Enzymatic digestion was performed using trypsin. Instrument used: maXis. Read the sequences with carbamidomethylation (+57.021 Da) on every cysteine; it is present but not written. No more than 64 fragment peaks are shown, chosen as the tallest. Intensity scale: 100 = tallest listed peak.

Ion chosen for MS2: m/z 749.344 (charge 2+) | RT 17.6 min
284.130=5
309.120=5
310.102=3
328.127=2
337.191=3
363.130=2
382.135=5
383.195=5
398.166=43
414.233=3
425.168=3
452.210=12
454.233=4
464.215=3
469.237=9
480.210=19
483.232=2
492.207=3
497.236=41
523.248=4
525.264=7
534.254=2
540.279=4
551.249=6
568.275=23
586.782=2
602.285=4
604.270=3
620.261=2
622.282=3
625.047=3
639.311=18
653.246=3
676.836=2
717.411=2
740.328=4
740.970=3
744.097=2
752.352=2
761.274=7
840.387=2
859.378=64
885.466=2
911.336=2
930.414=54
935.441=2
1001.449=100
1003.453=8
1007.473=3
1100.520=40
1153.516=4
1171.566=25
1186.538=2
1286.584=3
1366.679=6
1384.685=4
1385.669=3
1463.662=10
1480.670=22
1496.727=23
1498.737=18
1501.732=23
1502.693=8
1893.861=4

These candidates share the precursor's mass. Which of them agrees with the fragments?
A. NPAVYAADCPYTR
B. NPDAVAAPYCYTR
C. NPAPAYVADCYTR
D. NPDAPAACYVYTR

Best fit: B
Tally of matched b and y ions: 1 for A, 10 for B, 1 for C and 5 for D.

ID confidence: almost certain
Annotated peaks:
859.378,y6
930.414,y7
1001.449,y8
1100.520,y9
1171.566,y10
1286.584,y11
398.166,b4
497.236,b5
568.275,b6
639.311,b7
309.120,b3-H2O
310.102,b3-NH3
480.210,b5-NH3
551.249,b6-NH3
622.282,b7-NH3
540.279,a6
383.195,internal PDAV
454.233,internal PDAVA
525.264,internal PDAVAA